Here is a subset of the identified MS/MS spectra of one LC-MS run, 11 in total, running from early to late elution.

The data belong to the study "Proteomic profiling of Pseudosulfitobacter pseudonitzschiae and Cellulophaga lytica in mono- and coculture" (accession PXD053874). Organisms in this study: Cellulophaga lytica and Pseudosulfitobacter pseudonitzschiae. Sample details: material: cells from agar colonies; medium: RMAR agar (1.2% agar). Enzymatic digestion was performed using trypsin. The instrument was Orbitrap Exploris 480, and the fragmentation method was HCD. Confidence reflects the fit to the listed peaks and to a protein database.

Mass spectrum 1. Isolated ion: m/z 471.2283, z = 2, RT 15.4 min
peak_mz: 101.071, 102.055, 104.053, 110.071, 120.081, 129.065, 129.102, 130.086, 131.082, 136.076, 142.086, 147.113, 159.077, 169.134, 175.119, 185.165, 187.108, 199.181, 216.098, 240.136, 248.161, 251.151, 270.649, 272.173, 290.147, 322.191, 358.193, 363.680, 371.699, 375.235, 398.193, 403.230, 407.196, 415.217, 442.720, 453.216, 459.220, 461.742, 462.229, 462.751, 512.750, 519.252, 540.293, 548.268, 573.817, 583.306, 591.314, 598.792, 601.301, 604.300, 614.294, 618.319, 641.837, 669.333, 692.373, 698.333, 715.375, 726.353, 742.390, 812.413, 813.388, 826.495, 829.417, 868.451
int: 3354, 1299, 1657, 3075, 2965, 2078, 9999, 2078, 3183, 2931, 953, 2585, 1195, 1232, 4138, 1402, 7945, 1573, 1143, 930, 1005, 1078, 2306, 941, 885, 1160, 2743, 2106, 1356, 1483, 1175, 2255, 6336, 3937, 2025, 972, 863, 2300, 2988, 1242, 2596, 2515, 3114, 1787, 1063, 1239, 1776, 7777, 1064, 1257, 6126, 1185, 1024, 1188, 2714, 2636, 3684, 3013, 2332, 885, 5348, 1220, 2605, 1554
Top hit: GASGEHIDR [near certain]
Modifications: none
Calculated mass: 940.4363 Da
Measured neutral mass: 940.442 Da
Residues the ladder does not order: none
Fragment ions:
y7^2: 407.196
y7: 813.388
y1: 175.119
a2: 101.071
y4: 540.293
imm H: 110.071
y6: 726.353
y4^2: 270.649
y3: 403.230
y6^2: 363.680
b2: 129.065
y8^2: 442.720
imm E: 102.055
y5: 669.333
y7-H2O^2: 398.193
b3: 216.098
y2: 290.147

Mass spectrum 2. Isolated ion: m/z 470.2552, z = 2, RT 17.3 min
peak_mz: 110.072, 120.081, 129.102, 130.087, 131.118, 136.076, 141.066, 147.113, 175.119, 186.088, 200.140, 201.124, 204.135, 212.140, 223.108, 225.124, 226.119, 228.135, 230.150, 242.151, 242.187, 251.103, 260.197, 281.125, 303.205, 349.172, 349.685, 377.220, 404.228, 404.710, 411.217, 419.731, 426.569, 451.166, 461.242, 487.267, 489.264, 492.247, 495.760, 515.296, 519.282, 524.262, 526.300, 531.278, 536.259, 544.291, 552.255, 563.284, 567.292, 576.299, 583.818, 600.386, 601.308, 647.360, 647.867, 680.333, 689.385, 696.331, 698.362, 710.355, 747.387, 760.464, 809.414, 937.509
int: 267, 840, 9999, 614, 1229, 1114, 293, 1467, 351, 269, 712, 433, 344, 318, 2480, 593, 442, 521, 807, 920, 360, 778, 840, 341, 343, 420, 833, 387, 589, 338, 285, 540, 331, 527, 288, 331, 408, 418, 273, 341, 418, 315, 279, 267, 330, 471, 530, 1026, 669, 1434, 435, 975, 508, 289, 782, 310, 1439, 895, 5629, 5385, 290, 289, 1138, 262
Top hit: TKFACELK [very likely]
Measured neutral mass: 938.496 Da
Fragment ions:
y1-H2O: 129.102
y6: 710.355
y1: 147.113
y5: 563.284
imm F: 120.081
y2: 260.197
b2: 230.150
y1-NH3: 130.087
y7^2: 419.731
int(FACE): 451.166
y4: 492.247
b3: 377.220
y2-H2O: 242.187
b2-H2O: 212.140
precursor-H2O^2: 461.242
y7-NH3^2: 411.217

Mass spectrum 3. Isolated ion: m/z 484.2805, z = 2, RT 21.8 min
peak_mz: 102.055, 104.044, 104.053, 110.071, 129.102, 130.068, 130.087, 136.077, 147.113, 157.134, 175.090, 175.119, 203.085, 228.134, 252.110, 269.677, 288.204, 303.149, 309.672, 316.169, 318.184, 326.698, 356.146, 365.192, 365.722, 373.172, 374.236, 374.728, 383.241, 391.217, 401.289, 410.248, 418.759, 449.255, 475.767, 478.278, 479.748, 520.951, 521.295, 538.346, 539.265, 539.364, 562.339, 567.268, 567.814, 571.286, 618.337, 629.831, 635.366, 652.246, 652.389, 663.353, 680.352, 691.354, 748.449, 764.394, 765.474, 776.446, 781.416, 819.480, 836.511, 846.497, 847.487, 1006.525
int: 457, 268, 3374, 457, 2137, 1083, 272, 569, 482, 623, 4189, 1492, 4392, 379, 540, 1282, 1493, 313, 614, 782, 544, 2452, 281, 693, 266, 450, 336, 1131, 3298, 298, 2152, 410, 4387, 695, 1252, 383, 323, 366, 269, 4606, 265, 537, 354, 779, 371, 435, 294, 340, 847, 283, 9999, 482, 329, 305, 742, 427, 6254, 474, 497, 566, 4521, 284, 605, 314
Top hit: MAINHILR [near certain]
Modifications: none
Calculated mass: 966.5433 Da
Measured neutral mass: 966.546 Da
Residues the ladder does not order: none
Fragment ions:
y5: 652.389
y6: 765.474
y4: 538.346
y7: 836.511
b2: 203.085
y7^2: 418.759
a2: 175.090
imm M: 104.053
y6^2: 383.241
y5^2: 326.698
y3: 401.289
y2: 288.204
y1: 175.119
y4^2: 269.677
precursor-NH3^2: 475.767
y6-NH3^2: 374.728
y5-NH3: 635.366
b3: 316.169
b5: 567.268
y6-NH3: 748.449
int(INH): 365.192
y7-NH3: 819.480
y5-NH3^2: 318.184
int(NH): 252.110
imm H: 110.071
y7-NH3^2: 410.248
int(INHI): 478.278
int(IN): 228.134
b6: 680.352

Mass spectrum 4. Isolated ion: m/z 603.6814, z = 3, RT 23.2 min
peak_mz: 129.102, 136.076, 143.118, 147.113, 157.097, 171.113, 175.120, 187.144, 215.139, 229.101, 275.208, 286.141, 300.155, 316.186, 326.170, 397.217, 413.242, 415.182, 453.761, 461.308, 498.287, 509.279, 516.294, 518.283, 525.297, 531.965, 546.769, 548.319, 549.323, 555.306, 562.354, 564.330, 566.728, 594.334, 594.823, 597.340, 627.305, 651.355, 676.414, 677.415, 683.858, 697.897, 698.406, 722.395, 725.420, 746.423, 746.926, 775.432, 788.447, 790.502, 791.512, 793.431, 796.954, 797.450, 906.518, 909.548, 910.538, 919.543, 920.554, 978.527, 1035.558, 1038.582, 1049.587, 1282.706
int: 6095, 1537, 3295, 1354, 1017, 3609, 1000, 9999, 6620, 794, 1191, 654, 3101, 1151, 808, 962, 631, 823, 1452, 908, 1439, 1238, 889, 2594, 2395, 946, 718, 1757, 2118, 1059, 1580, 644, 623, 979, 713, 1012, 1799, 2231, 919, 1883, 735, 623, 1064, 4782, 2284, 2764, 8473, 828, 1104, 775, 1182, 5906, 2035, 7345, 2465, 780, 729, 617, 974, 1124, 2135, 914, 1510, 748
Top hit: TLTPLDKEAIYTSVKK picked at isotope +2 [near certain]
Modifications: none
Calculated mass: 1806.0139 Da
Measured neutral mass: 1808.022 Da (M+2 peak)
Residues the ladder does not order: T1-L2, L5-K7, A9-I10, S13-V14
Fragment ions:
a2: 187.144
y13^2 M+1: 746.926
y14^2 M+1: 797.450
b2: 215.139
y1-H2O: 129.102
y13^2: 746.423
y6: 725.420
y14^2: 796.954
y5: 562.354
imm Y: 136.076
y1: 147.113
y2: 275.208
b3: 316.186
precursor-NH3^3: 597.340
y9: 1038.582
y4: 461.308
int(PLD): 326.170
y8: 909.548
b4: 413.242
y12^2: 697.897

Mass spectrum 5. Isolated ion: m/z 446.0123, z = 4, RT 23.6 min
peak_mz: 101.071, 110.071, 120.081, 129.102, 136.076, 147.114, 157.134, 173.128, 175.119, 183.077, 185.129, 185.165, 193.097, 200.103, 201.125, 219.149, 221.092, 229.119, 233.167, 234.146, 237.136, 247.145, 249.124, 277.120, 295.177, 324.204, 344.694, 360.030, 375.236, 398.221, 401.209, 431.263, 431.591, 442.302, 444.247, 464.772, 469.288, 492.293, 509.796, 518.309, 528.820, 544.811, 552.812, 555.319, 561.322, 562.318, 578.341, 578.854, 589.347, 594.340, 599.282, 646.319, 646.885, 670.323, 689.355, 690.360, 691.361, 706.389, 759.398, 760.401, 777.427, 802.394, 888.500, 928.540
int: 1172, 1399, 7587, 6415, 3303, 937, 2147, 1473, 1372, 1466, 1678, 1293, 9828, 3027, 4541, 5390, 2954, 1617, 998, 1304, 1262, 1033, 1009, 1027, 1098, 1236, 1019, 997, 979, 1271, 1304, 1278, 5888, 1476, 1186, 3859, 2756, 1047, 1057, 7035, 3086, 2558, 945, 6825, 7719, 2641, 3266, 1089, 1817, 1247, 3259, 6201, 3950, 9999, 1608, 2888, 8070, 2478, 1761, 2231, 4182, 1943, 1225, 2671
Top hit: VEFLHVKPGKGPAFVR [near certain]
Modifications: none
Calculated mass: 1780.0148 Da
Measured neutral mass: 1780.020 Da
Residues the ladder does not order: H5-V6, P8-G11, A13-V15
Fragment ions:
y15^3: 561.322
imm F: 120.081
y14^3: 518.309
y12^3: 431.591
a2: 201.125
y12^2: 646.885
y9^2: 464.772
y10^2: 528.820
y13^3: 469.288
y9: 928.540
y5: 589.347
b2: 229.119
imm H: 110.071
y1: 175.119
int(FLH): 398.221
y5^2: 295.177
y4: 492.293

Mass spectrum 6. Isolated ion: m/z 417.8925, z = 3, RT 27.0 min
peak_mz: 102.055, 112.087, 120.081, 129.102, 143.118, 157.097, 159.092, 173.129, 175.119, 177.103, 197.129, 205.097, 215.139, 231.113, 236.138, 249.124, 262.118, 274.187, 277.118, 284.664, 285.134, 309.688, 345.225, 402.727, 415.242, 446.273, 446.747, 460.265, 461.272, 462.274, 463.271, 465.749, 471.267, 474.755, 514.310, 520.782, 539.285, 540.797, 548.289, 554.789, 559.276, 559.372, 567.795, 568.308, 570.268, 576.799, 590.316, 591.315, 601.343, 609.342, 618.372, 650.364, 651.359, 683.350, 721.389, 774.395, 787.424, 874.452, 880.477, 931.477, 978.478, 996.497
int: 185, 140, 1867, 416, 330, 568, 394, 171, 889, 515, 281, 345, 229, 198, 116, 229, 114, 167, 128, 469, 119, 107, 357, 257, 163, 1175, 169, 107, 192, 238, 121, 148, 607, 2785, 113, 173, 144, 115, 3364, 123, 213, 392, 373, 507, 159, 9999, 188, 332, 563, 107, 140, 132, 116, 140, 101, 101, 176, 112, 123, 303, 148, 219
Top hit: VGFGSWSVTRR [near certain]
Modifications: none
Calculated mass: 1250.6520 Da
Measured neutral mass: 1250.656 Da
Residues the ladder does not order: G4-S5, S7-R10
Fragment ions:
y10^2: 576.799
y9^2: 548.289
y8^2: 474.755
imm F: 120.081
y1: 175.119
b2: 157.097
y5-NH3: 601.343
int(GF-CO): 177.103
a2: 129.102
imm W: 159.092
y10-H2O^2: 567.795
int(GF): 205.097
y8-NH3: 931.477
y6^2: 402.727
y6-NH3: 787.424
y3-NH3: 415.242
y8-H2O^2: 465.749
imm R-NH3: 112.087
y5: 618.372
int(GFG): 262.118
y4-NH3: 514.310
y7-NH3: 874.452
y5^2: 309.688

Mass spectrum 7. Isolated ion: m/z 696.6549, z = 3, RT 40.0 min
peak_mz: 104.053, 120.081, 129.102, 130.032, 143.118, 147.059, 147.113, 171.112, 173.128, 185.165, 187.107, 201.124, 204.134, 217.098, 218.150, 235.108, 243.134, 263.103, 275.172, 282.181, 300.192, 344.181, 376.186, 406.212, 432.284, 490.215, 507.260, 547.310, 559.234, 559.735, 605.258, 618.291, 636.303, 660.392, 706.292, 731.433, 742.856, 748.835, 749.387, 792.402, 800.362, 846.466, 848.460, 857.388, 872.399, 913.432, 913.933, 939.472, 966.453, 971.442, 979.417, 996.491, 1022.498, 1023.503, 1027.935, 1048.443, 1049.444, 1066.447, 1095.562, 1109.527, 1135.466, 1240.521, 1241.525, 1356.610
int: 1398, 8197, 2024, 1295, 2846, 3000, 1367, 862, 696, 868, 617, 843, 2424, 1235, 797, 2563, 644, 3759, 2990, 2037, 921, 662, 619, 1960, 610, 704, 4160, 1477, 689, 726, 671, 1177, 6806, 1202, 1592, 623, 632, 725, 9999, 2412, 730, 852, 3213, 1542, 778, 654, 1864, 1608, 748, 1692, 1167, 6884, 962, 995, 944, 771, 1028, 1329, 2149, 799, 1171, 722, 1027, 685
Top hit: FDLNDKDMSC[+71.0371]VIETMAGK [very likely]
Measured neutral mass: 2086.943 Da
Fragment ions:
y7: 749.387
imm F: 120.081
y6: 636.303
y5: 507.260
b2: 263.103
y8: 848.460
y3: 275.172
a2: 235.108
y2: 204.134
y1-H2O: 129.102
y4: 406.212
imm M: 104.053
y1: 147.113
b9: 1066.447
y6-H2O: 618.291
b8: 979.417
b9-NH3: 1049.444
y9 M+1: 1023.503
y9: 1022.498
y10: 1109.527
b9-H2O: 1048.443
b8^2: 490.215
b5: 605.258
int(IET): 344.181
y16^2: 913.432
int(IE): 243.134
b3: 376.186
y2-NH3: 187.107

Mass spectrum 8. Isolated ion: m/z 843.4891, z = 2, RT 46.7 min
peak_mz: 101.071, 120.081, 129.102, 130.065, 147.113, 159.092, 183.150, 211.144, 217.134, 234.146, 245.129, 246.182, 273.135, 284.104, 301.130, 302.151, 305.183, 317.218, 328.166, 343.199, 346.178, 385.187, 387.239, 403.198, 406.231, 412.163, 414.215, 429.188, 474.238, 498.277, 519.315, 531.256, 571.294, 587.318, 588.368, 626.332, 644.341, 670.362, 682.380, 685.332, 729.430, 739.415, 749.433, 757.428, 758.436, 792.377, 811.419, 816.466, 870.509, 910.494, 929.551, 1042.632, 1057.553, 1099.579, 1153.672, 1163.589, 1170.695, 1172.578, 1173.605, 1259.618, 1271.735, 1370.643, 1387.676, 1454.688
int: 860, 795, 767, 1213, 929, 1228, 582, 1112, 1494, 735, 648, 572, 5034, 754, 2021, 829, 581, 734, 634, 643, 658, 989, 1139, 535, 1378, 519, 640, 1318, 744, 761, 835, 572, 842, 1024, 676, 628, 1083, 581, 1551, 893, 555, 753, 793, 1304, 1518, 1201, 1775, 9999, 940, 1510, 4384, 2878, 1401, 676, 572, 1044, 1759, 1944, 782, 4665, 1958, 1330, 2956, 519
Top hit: IGPFTQLLPMTGIAVK [near certain]
Modifications: none
Calculated mass: 1684.9586 Da
Measured neutral mass: 1684.964 Da
Residues the ladder does not order: I1-G2, P3-F4, P9-M10, T11-I13
Fragment ions:
y8: 816.466
y9: 929.551
y10: 1042.632
y12: 1271.735
y11: 1170.695
y14^2: 758.436
b7: 757.428
b6: 644.341
int(PFTQL): 587.318
b8: 870.509
y1: 147.113
imm Q: 101.071
int(PMTGIA): 571.294
int(GPF): 302.151
imm F: 120.081
y14-H2O^2: 749.433
y1-H2O: 129.102
b5-H2O: 498.277
b7-H2O: 739.415
int(PFTQ): 474.238
y3: 317.218
y6: 588.368
int(PFT): 346.178
int(TQL): 343.199
int(PFT-H2O): 328.166
b6-H2O: 626.332
y2: 246.182
y11-NH3: 1153.672
a7: 729.430
int(GPFT): 403.198

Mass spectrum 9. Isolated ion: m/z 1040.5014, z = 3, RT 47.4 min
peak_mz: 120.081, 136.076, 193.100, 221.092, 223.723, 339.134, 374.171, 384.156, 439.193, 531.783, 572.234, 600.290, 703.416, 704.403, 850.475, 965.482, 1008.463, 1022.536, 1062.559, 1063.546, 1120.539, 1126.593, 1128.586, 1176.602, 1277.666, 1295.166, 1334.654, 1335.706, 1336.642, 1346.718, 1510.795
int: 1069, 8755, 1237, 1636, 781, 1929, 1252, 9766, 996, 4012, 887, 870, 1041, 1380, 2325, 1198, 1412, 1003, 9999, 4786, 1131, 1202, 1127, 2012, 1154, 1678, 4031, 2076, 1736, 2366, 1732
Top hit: GYYLPFESETYTAYVGTNPDFNTSILR picked at isotope +1 [very likely]
Modifications: none
Calculated mass: 3117.4607 Da
Measured neutral mass: 3118.482 Da (M+1 peak)
Residues the ladder does not order: G1-Y2, L4-T17, P19-D20, N22-R27
Fragment ions:
y9: 1062.559
b3: 384.156
imm Y: 136.076
y9^2: 531.783
y7: 850.475
y10: 1176.602
b2: 221.092
int(PFE): 374.171
a2: 193.100
imm F: 120.081
y6: 703.416

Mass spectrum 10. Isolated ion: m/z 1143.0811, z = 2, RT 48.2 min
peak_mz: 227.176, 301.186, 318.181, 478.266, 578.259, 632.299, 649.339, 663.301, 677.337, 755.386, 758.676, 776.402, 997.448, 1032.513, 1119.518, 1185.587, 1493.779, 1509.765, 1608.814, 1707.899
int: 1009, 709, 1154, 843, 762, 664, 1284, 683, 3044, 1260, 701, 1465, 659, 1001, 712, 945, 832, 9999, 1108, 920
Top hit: FLGMEVVPNIESTYNISPFK [very likely]
Modifications: none
Calculated mass: 2284.1450 Da
Measured neutral mass: 2284.148 Da
Residues the ladder does not order: F1-G3, M4-E5, P8-I10, E11-I16, S17-K20
Fragment ions:
y13: 1509.765
b6: 677.337
b7: 776.402
a6: 649.339
y13^2: 755.386
b3: 318.181
y14: 1608.814
y10: 1185.587
y15: 1707.899
y4: 478.266
b5: 578.259

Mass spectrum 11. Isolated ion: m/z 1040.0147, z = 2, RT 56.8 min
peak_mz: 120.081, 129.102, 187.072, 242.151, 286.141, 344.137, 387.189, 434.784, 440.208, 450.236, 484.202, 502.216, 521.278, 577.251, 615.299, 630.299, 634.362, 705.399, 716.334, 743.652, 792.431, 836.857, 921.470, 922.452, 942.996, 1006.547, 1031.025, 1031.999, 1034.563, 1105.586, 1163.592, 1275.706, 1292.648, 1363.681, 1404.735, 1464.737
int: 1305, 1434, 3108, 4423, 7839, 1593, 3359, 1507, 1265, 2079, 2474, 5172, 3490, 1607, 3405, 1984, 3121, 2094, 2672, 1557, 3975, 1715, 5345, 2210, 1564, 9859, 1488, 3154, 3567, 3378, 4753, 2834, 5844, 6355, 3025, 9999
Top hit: DAVTDITAEELESALASCLK [very likely]
Measured neutral mass: 2078.015 Da
Fragment ions:
y14: 1464.737
b3: 286.141
y13: 1363.681
y12: 1292.648
y9: 921.470
b5: 502.216
y11: 1163.592
y8: 792.431
y10: 1034.563
y5: 521.278
b6: 615.299
b4: 387.189
y6: 634.362
b2: 187.072
b5-H2O: 484.202
y7: 705.399
y4: 450.236
y1-H2O: 129.102